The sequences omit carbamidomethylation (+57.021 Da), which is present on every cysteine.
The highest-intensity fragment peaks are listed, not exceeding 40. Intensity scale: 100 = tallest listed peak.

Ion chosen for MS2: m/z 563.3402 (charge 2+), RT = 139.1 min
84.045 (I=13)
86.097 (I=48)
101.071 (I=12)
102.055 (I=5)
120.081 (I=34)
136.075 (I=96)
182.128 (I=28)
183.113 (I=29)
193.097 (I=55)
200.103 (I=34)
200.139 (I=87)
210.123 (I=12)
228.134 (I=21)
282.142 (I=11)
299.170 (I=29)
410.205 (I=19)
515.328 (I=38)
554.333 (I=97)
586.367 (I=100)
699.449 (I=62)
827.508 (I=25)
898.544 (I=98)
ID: QVAQIAGLIRG
Probability: 0.99
PTMs: none | Formula: C49H88N16O14 | Calculated mass: 1124.6666 Da | Error: -0.7 ppm | Matched intensity: 74% | Backbone bonds with an ion: 5 of 10 | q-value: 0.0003 | Species: Pseudomonas putida | Precursor neutral mass: 1124.666 Da | Residues the ladder does not order: Q1-V2, G7-G11
Fragment annotation: 84.05 = immonium Q-NH3, 86.10 = immonium L/I, 101.07 = a1, 200.10 = internal-AQ, 200.14 = a2, 210.12 = b2-H2O, 228.13 = b2, 282.14 = b3-NH3, 299.17 = b3, 410.21 = b4-NH3, 515.33 = y5, 554.33 = precursor-H2O(2+), 586.37 = y6, 699.45 = y7, 827.51 = y8, 898.54 = y9

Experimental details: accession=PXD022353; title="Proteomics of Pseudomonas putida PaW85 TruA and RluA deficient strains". Sample organism: Pseudomonas putida KT2440. Sample details: strain: PaW85 (KT2440 isogenic); material: whole cells; genotype: rluA deletion; medium: M9 glucose + casamino acids; time: mid-log phase. Digested with trypsin. The instrument in this experiment was LTQ Orbitrap XL.